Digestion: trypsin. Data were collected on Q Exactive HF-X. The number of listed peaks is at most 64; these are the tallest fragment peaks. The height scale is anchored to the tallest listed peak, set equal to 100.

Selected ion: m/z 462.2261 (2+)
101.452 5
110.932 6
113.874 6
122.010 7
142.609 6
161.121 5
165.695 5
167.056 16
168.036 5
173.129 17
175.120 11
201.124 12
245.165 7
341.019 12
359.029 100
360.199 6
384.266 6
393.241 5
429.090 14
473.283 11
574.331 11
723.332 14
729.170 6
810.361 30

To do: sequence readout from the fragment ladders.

Precursor record: m/z 462.2261 | charge 2+ | neutral mass 922.438 Da.

y series, C-terminal residue first, counted from water plus a proton (19.018):
y1 175.120: +156.102 = R
y3 360.199: +185.079 = possibly A + N, or G + Q
y4 473.283: +113.084 = L/I
y5 574.331: +101.048 = T
y6 723.332: +149.001 = C(+45.99)
y7 810.361: +87.029 = S
What is left from the last y ion to MH+: 113.08 = L/I

These singly charged ions give only part of the sequence: LSC[Methylthio]TL{185.079}R. Read L as L or I.

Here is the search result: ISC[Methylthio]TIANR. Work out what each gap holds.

AN accounts for the 185.079 gap (calc. 185.080).
Whole peptide: calculated 922.436 Da, measured 922.438.

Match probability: 99%
Peak labels: 173.13: a2, 175.12: y1, 201.12: b2, 360.20: y3, 473.28: y4, 574.33: y5, 723.33: y6, 810.36: y7